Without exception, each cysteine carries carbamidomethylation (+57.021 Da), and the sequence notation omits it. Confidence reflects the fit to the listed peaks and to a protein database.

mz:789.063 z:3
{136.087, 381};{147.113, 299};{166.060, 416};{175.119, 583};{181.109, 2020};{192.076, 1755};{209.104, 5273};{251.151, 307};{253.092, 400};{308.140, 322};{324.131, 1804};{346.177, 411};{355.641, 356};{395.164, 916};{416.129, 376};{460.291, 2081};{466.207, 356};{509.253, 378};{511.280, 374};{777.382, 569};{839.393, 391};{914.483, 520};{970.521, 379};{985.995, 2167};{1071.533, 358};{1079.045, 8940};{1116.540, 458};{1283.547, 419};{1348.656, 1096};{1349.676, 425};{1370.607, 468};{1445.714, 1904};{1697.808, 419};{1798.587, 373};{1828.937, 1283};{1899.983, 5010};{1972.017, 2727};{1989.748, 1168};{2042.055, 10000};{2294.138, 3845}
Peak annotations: 175.119 y1 +R; 460.291 y4 +LTA; 1828.937 y16; 1899.983 y17 +A; 2042.055 y19 +AA; 1079.045 y20^2 +D; 2294.138 y21 +H; 209.104 b2 +AH; 324.131 b3 +D; 395.164 b4 +A; 466.207 b5 +A; 839.393 b16^2; 181.109 a2; 253.092 int. HD
First choice: AHDAAAAQLREEEGEVIDLTAR, probability 90%
Modifications: none; Elemental formula: C98H161N31O37; Residues whose order the peaks leave open: A7-V16, I17-D18, L19-A21

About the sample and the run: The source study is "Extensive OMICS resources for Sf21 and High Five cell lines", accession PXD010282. Species in the dataset: Spodoptera frugiperda and Trichoplusia ni. Conditions of this sample: strain: High Five; material: cells; extract: tryptic peptides, high pH reversed-phase prefractionated; method: MaxQuant Andromeda peak list, HCD FTMS. The peptides come from proteins digested with trypsin. The peak lists were processed by MaxQuant, which moves fragments of known charge to their 1+ m/z.